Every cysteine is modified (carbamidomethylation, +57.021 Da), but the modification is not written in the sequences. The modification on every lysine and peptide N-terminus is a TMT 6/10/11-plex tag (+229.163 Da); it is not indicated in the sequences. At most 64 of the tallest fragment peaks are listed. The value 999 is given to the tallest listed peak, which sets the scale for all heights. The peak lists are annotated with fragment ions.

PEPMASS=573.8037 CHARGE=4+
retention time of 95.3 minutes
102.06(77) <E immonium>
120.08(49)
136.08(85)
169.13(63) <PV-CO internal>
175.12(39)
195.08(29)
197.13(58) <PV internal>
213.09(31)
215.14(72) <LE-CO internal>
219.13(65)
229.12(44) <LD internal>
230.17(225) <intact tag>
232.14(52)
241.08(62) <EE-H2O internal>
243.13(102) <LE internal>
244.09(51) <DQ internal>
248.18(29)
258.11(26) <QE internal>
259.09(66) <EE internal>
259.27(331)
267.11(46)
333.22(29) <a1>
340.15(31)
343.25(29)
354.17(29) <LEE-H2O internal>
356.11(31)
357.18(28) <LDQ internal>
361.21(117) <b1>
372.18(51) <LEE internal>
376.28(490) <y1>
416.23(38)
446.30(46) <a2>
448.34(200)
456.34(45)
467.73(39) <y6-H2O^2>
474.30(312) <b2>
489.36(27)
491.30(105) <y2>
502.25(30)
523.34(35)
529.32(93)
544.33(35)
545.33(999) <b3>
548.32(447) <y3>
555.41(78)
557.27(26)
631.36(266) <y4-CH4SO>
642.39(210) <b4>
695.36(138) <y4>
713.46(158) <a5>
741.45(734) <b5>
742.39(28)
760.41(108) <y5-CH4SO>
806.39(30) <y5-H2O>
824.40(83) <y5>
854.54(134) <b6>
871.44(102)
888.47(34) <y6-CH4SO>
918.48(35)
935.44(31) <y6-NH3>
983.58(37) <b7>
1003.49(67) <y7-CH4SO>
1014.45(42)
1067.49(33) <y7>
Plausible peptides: {"MIAPVLEELDQEM[+15.9949]GDK": 0.99}
PTMs: oxidation on M13
Matched intensity: 77%
From protein: Thioredoxin (trxA, P14949)
Residues: 34-49
Protein's organism: Bacillus subtilis
Precursor neutral mass: 2291.186 Da
Order not fixed by the main ion series: E8-L9, D10-Q11

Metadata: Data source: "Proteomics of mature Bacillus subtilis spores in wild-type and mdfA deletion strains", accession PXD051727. The biological source of the sample is Bacillus subtilis PY79. The sample: strain: PY79; material: mature spores; extract: high pH reversed-phase peptide fraction; fraction: 2. The digestion used trypsin. Instrument for these spectra: Orbitrap Fusion.